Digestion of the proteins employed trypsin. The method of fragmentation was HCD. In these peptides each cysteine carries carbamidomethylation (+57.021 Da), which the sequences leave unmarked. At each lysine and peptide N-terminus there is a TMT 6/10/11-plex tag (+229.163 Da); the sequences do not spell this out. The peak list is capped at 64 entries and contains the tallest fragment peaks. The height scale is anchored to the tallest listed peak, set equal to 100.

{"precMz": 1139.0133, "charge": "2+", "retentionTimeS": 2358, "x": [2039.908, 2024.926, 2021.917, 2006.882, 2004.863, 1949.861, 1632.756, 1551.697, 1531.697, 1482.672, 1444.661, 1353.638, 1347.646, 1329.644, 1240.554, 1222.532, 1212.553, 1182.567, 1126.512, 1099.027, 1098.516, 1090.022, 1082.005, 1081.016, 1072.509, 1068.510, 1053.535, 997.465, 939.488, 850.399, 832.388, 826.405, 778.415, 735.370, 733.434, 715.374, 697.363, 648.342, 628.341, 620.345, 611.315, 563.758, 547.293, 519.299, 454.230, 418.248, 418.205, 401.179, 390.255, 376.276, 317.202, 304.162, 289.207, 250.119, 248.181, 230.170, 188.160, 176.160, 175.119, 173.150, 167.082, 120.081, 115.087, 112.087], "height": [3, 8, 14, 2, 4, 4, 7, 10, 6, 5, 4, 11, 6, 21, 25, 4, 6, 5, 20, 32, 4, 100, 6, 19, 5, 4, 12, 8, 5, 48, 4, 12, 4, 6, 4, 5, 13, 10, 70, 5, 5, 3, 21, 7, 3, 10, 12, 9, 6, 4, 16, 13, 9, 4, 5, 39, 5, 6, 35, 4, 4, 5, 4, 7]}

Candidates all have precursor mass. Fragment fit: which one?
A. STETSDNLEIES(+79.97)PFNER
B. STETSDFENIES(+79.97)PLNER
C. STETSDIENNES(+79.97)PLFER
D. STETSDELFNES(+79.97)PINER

B = STETSDFENIES(+79.97)PLNER. Ion matches (b and y): 9 for A, 15 for B, 8 for C and 12 for D.

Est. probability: 0.99
Peak labels: immonium R-NH3 at 112.087, immonium F at 120.081, y1 at 175.119, intact tag at 230.170, a1 at 289.207, y2 at 304.162, b1 at 317.202, a2 at 390.255, y3-NH3 at 401.179, y3 at 418.205, b2 at 418.248, int PLNE at 454.230, a3 at 519.299, b3 at 547.293, y5-NH3 at 611.315, a4 at 620.345, y5 at 628.341, b4 at 648.342, y6-H3PO4 at 697.363, b5 at 735.370, y7-H3PO4 at 826.405, b6-H2O at 832.388, b6 at 850.399, y8-H3PO4 at 939.488, b7 at 997.465, y9-H3PO4 at 1053.535, precursor-H3PO4(2+) at 1090.022, a8 at 1098.516, b8 at 1126.512, y10-H3PO4 at 1182.567, a9 at 1212.553, b9-H2O at 1222.532, b9 at 1240.554, y11-H3PO4 at 1329.644, b10 at 1353.638, y12-H3PO4 at 1444.661, b11 at 1482.672, y13-H3PO4 at 1531.697, b12-H3PO4 at 1551.697, y14-H3PO4 at 1632.756